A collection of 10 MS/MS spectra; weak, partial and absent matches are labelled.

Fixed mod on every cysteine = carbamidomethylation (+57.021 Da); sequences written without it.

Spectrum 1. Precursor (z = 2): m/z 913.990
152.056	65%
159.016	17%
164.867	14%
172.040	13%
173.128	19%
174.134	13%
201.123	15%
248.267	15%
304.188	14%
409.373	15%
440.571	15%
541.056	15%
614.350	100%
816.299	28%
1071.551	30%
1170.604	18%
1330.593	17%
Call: TVVNELVAWAEPGLEAK with an M+1 precursor (prob. 0.90)
Formula: C83H132N20O26 | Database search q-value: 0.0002 | Protein's organism: Caenorhabditis elegans | Order not shown by the fragments: T1-V2, V3-L6, A8-E11, P12-K17
Peaks accounted for:
y6	614.350
y10	1071.551
a2	173.128
y11	1170.604
b2	201.123

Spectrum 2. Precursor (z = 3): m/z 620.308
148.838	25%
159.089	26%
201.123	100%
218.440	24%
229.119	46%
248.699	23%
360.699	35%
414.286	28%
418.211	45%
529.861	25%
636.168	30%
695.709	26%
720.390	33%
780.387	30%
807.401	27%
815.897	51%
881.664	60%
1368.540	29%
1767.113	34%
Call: DLATEAFYIN[Deamidated]QNFRR (prob. 0.85)
Formula: C83H123N23O26 | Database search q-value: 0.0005 | Protein's organism: Caenorhabditis elegans | Order not shown by the fragments: D1-L2, T4-I9, Q11-R15
Peaks accounted for:
a2	201.123
y13²⁺	815.897
b2	229.119
y6²⁺	418.211
y5²⁺	360.699
y5	720.390
y12²⁺	780.387
y13-NH3²⁺	807.401

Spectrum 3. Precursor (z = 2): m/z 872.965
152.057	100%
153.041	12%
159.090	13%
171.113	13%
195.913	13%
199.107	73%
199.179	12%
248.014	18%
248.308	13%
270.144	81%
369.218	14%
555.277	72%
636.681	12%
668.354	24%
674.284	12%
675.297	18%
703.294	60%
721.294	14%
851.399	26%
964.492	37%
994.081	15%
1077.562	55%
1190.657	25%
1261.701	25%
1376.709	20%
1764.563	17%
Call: [Delta:H(2)C(2)]-TAAVDALLIEQFNTGR (prob. 0.85)
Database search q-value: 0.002 | Protein's organism: Caenorhabditis elegans | Order not shown by the fragments: T1-A2, E10-R16
Peaks accounted for:
b3	270.144
b2	199.107
b6	555.277
y9	1077.562
y8	964.492
y7	851.399
y10	1190.657
y11	1261.701
b7	668.354
y12	1376.709
b4	369.218
a2	171.113

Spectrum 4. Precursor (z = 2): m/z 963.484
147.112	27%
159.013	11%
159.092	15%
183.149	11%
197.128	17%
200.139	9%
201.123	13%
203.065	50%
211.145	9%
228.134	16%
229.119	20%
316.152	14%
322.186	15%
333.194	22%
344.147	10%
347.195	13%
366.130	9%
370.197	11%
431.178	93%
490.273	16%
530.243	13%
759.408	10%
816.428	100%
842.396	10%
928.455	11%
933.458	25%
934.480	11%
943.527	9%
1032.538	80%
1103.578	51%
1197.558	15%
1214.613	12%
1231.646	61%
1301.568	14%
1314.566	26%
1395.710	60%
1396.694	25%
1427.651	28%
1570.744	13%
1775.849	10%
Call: SDIDVYQAVDVMQIAEK with an M+2 precursor (prob. 0.90)
Formula: C83H134N20O30S | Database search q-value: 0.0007 | Protein's organism: Caenorhabditis elegans | Order not shown by the fragments: S1-D2, D10-I14, A15-E16
Peaks accounted for:
b4	431.178
y9	1032.538
y11	1231.646
y10	1103.578
b2	203.065
y1	147.112
y8	933.458
internal-DI	229.119
b3	316.152
y3	347.195
internal-DI-CO	201.123
b5	530.243
y11-NH3	1214.613
internal-DID	344.147

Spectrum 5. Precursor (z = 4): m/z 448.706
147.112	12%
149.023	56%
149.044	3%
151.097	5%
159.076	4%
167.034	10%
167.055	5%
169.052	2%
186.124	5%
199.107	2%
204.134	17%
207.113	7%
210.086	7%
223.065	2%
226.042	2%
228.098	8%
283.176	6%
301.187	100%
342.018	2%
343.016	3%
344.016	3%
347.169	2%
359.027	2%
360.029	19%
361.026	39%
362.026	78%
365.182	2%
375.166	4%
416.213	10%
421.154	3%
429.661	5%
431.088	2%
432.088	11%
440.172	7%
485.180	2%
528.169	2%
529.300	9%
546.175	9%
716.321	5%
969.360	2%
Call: ASSFEPESQLYIDPGK and an aluminium ion in place of three protons (+23.958 Da), position not fixed by the fragments (prob. 0.40)
Peaks accounted for:
y3	301.187
y2	204.134
y1	147.112
y4	416.213
b5	546.175
y5	529.300
b3-H2O	228.098
y3-H2O	283.176
y3²⁺	151.097
y2-H2O	186.124
b4-H2O	375.166
b2	159.076
b5-H2O	528.169
b9-H2O	969.360

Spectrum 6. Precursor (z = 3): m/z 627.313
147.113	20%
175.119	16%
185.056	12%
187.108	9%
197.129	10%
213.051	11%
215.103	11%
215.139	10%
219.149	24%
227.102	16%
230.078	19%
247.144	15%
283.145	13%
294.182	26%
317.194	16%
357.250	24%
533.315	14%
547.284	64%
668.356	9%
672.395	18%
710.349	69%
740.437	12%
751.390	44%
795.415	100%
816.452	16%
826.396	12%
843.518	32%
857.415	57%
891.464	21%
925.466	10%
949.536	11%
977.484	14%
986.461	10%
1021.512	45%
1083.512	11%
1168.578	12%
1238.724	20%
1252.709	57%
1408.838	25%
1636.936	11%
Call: DNESLDHSQLLGYIFK with an M+1 precursor (prob. 0.75)
Peaks accounted for:
y2	294.182
y1	147.113
b2	230.078
y6	740.437
b2-NH3	213.051

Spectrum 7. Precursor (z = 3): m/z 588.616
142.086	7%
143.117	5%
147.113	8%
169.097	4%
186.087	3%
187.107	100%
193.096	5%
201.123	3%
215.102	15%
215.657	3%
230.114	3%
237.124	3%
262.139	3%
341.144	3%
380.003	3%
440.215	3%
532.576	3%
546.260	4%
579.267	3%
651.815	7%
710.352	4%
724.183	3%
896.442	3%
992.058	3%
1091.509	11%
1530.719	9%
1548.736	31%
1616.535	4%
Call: DVETQVSEKQDELDK with an M+1 precursor (prob. 0.80)
Peaks accounted for:
a2	187.107
y13	1548.736
b2	215.102
y9	1091.509
y13-H2O	1530.719
y1	147.113
y9²⁺	546.260
y12²⁺	710.352
y2	262.139
internal-TQ	230.114

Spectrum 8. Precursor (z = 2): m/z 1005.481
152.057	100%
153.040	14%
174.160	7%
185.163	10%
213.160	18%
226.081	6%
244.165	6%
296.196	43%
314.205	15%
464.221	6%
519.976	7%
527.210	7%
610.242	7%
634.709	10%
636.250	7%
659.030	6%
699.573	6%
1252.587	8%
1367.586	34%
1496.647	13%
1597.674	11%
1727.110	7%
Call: LVTVTEN[Deamidated]GEVSEFEAQEK (prob. 0.70); alternatively LVTVTENGEVSEFEAQ[Deamidated]EK (prob. 0.05)
Peaks accounted for, assuming the first:
b3-H2O	296.196
y12	1367.586
b2	213.160
b3	314.205
y13	1496.647
y14	1597.674
a2	185.163
y11	1252.587

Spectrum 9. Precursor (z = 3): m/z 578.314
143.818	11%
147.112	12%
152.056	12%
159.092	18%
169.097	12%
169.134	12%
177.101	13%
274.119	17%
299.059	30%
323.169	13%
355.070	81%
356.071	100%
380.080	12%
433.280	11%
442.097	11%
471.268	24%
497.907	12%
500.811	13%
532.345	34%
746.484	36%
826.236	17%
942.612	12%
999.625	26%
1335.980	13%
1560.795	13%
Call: DGFGEINGPVTIVTGKK with an M+1 precursor (prob. 0.90)
Formula: C77H126N20O25 | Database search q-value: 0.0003 | Protein's organism: Caenorhabditis elegans | Order not shown by the fragments: D1-N7, P9-V10, T11-I12, T14-K16
Peaks accounted for:
y7	746.484
y5	532.345
y10	999.625
y9	942.612
y1	147.112
y4	433.280

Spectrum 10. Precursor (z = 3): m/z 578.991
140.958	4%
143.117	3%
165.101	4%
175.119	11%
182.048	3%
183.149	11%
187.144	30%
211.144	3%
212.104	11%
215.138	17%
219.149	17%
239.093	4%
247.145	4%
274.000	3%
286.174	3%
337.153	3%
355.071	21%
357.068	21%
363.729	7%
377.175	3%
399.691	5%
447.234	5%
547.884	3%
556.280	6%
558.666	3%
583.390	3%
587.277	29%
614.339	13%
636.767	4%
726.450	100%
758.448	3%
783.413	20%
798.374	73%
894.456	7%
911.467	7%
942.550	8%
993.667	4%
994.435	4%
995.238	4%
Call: MRAPMPNPLPLEVLR with an M+1 precursor (prob. 0.80)
Peaks accounted for:
y6	726.450
b7	798.374
b5	587.277
internal-PN	212.104
internal-PL-CO	183.149
y1	175.119
y6²⁺	363.729
b7²⁺	399.691
internal-PL	211.144

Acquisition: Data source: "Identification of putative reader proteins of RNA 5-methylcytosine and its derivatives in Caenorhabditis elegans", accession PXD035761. Organism of origin: Caenorhabditis elegans. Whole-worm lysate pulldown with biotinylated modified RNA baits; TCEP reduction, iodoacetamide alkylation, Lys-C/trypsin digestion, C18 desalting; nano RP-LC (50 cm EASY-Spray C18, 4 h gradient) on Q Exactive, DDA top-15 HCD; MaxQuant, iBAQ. Proteolysis: trypsin. Acquired on Q Exactive. Note that fragments of known charge are reported as if singly charged.